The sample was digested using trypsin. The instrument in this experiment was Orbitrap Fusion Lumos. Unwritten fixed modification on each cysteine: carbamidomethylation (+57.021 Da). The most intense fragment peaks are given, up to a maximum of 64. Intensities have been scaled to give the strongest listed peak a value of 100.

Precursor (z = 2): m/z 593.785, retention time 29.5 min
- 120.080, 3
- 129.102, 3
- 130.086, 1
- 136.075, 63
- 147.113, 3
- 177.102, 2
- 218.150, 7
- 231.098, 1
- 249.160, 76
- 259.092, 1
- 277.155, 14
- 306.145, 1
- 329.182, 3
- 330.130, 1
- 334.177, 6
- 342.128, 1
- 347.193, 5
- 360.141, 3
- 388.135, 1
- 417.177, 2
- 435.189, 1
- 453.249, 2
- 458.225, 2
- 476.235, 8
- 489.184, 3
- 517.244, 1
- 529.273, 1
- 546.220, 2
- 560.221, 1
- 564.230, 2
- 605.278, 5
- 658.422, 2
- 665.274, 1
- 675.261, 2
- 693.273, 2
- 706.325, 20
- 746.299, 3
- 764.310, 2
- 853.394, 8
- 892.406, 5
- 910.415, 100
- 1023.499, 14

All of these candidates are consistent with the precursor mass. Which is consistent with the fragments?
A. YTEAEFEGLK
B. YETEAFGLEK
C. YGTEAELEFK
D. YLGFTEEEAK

Which one? D, YLGFTEEEAK. b and y ions matched: 2 for A, 2 for B, 2 for C and 11 for D.

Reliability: 0.99
Fragment matches:
immonium F: 120.080
y1-H2O: 129.102
y1-NH3: 130.086
immonium Y: 136.075
y1: 147.113
y2: 218.150
int(TE): 231.098
a2: 249.160
int(EE): 259.092
b2: 277.155
int(GFT): 306.145
y3-H2O: 329.182
int(EEA): 330.130
b3: 334.177
int(TEE-H2O): 342.128
y3: 347.193
int(TEE): 360.141
int(EEE): 388.135
int(GFTE): 435.189
y4-H2O: 458.225
y4: 476.235
int(TEEE): 489.184
y5: 605.278
y6: 706.325
y7: 853.394
y8-H2O: 892.406
y8: 910.415
y9: 1023.499